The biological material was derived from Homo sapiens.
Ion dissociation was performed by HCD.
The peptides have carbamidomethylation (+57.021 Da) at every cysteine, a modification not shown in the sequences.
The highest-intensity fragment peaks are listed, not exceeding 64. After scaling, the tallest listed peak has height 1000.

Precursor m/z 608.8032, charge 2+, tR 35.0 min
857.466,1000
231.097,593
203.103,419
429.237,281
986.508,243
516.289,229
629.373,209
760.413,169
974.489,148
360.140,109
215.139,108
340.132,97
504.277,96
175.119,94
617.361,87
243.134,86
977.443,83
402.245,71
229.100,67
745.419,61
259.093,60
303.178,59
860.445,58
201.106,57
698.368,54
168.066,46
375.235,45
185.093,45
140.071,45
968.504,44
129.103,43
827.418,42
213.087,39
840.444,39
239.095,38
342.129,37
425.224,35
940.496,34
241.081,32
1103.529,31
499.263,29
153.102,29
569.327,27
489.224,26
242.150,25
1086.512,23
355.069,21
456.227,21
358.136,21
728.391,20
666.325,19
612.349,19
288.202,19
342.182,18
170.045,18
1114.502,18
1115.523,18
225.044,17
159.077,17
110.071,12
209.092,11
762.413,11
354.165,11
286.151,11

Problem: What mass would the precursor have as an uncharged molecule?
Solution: 1215.592 Da. Working: subtract the proton mass 1.00728 from the m/z, then multiply by 2.

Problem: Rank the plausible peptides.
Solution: TEEPMLNVQR
Estimated probability: 99%

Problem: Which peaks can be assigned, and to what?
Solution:
| m/z | ion |
|---|---|
| 857.47 | y_7+ |
| 231.10 | b_2+ |
| 203.10 | a_2+ |
| 429.24 | y_7++ |
| 986.51 | y_8+ |
| 516.29 | y_4+ |
| 629.37 | y_5+ |
| 760.41 | y_6+ |
| 360.14 | b_3+ |
| 175.12 | y_1+ |
| 402.25 | y_3+ |
| 229.10 | internal PM |
| 259.09 | internal EE |
| 303.18 | y_2+ |
| 201.11 | internal PM-CO |
| 968.50 | y_8-H2O+ |
| 213.09 | b_2-H2O+ |
| 840.44 | y_7-NH3+ |
| 342.13 | b_3-H2O+ |
| 241.08 | internal EE-H2O |
| 499.26 | y_4-NH3+ |
| 456.23 | internal PMLN |
| 612.35 | y_5-NH3+ |
| 342.18 | internal PML |
| 286.15 | y_2-NH3+ |

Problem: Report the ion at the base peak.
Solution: The ion observed at m/z 857.466 is y_7+. It represents the last 7 residues (PMLNVQR), charge 1+.

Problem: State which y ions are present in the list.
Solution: y1, y2, y3, y4, y5, y6, y7 and y8.

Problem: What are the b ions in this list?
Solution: b2 and b3.